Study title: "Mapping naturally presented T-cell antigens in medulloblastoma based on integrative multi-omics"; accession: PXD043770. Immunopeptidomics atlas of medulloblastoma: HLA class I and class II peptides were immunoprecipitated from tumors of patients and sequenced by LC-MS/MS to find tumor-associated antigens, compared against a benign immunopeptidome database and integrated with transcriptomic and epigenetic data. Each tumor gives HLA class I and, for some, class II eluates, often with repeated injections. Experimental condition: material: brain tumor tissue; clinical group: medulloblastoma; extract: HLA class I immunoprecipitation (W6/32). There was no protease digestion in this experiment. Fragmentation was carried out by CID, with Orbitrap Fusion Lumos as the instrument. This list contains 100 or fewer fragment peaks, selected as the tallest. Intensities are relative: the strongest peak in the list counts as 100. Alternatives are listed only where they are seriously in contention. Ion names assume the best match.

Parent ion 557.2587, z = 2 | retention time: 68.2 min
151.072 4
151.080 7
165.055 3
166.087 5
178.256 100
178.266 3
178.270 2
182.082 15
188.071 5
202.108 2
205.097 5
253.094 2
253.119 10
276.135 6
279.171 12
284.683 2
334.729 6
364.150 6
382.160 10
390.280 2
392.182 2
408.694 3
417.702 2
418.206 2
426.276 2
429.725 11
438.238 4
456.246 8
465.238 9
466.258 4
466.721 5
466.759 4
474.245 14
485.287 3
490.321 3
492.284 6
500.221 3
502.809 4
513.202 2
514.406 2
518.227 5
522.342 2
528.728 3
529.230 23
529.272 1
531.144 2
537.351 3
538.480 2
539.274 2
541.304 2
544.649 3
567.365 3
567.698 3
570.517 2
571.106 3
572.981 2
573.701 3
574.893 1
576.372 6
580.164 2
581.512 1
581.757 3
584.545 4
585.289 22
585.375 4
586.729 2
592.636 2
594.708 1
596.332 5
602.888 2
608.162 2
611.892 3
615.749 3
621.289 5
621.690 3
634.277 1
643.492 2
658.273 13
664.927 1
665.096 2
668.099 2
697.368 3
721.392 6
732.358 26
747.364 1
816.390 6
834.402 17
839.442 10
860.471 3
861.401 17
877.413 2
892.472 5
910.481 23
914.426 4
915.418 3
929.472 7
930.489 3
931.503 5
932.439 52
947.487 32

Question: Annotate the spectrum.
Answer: 182.082 is y1; 253.119 is y2; 382.160 is y3; 529.230 is y4; 658.273 is y5; 456.246 is b4; 585.289 is b5; 732.358 is b6; 861.401 is b7; 932.439 is b8; 364.150 is y3-18; 438.238 is b4-18; 914.426 is b8-18; 915.418 is b8-17

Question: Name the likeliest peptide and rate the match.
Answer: EVNIEFEAY
Est. probability: 0.99